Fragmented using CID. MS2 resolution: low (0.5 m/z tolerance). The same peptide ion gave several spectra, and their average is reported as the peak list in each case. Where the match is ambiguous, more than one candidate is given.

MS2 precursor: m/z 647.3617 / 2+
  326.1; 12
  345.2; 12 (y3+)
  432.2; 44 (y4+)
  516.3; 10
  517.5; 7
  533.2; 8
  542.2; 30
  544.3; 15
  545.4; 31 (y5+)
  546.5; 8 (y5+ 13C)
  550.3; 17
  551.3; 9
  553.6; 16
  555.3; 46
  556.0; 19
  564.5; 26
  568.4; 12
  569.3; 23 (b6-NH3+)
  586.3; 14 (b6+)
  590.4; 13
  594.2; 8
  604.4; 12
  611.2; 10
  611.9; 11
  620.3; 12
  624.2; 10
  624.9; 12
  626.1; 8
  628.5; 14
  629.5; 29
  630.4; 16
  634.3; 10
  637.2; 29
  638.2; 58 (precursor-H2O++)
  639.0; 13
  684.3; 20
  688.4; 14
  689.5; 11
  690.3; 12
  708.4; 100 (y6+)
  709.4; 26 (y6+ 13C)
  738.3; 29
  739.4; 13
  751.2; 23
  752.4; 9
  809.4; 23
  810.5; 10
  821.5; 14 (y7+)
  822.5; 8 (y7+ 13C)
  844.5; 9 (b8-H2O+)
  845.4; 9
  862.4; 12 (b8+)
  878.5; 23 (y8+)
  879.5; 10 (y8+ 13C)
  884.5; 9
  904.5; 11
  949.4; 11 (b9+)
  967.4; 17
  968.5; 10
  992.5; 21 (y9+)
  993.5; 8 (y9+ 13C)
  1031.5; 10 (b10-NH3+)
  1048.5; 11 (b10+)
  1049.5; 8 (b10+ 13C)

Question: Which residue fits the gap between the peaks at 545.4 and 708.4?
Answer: Gap of 163.0 observed, consistent with residue mass 163.1 for tyrosine (Y).

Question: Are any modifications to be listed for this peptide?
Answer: No, there is none to report.

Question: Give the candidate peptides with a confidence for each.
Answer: STLNGIYISVAR, 0.99

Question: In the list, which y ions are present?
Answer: y3, y4, y5, y6, y7, y8 and y9.